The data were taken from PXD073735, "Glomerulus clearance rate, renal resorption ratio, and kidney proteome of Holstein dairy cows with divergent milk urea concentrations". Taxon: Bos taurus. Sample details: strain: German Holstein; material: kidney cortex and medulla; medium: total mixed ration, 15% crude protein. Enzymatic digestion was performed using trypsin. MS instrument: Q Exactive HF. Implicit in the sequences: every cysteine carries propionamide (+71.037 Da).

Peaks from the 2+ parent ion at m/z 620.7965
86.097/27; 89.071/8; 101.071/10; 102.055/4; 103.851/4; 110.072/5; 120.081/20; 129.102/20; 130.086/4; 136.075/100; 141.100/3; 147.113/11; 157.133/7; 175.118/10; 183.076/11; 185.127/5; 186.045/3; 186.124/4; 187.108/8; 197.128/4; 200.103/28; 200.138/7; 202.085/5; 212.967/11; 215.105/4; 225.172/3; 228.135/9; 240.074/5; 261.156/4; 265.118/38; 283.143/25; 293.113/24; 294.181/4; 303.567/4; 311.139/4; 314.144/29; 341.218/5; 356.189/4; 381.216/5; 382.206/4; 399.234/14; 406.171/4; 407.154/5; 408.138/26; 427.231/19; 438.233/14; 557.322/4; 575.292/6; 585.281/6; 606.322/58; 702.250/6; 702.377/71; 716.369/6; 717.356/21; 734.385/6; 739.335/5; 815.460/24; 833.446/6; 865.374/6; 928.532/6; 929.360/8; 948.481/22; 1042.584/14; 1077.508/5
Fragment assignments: 101.071 [Q immonium], 102.055 [E immonium], 120.081 [F immonium], 129.102 [y1-H2O], 130.086 [y1-NH3], 136.075 [Y immonium], 147.113 [y1], 200.138 [int VQ-CO], 228.135 [int VQ], 265.118 [a2], 293.113 [b2], 294.181 [y2], 381.216 [y3], 408.138 [b3], 438.233 [y4], 606.322 [y6], 716.369 [y7-H2O], 717.356 [y7-NH3], 734.385 [y7], 833.446 [y8], 948.481 [y9], 1077.508 [y10]
Hits:
1. YEN[Deamidated]VQPAGSFK: 99%
PTMs: deamidation on N3 | Formula: C56H81N13O19 | Bond coverage: 9 of 10 | Protein's organism: Bos taurus | Residues whose order the peaks leave open: P6-A7